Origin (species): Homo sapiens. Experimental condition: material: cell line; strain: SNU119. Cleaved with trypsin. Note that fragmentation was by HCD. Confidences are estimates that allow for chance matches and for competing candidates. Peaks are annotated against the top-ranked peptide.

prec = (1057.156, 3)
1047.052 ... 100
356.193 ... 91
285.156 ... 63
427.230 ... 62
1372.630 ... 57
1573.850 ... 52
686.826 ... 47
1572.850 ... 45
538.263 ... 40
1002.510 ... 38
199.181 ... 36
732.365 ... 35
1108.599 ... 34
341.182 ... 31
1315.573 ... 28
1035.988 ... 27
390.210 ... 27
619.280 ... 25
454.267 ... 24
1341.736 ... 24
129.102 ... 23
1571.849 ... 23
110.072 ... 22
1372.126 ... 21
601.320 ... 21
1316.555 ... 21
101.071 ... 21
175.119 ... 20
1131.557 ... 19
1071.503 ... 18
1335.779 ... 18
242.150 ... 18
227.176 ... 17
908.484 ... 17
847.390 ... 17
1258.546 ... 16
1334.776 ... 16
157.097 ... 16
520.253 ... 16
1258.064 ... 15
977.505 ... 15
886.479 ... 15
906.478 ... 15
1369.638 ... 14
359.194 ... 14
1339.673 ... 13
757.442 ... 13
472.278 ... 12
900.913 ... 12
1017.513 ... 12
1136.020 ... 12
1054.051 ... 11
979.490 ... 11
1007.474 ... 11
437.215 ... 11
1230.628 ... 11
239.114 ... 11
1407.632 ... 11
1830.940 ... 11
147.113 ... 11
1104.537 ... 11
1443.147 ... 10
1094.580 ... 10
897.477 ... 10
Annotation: 101.071 (immonium Q) | 129.102 (a1) | 157.097 (b1) | 175.119 (y1) | 285.156 (b2) | 356.193 (b3) | 390.210 (y4) | 427.230 (b4) | 619.280 (y7) | 686.826 (y15++) | 732.365 (y8) | 847.390 (y9) | 900.913 (y19++) | 1007.474 (y21++) | 1035.988 (y22++) | 1071.503 (y23++) | 1104.537 (y12) | 1136.020 (y24++) | 1258.064 (y26++) | 1315.573 (y27++) | 1369.638 (b13) | 1372.126 (y28++) | 1372.630 (y28++ isotope) | 1407.632 (y29++) | 1443.147 (y30++)
Top candidate: [Carbamyl]-LQAALDDEEAGGRPAMEPGNGSLDLGGDSAGR
Probability: 99%
Calculated mass: 3168.4378 Da
Intensity explained: 45%
Taxon: Homo sapiens
Residues the ladder does not order: D7-E8, G12-R13, P14-E17, P18-N20, G21-L23, G26-D28, S29-G31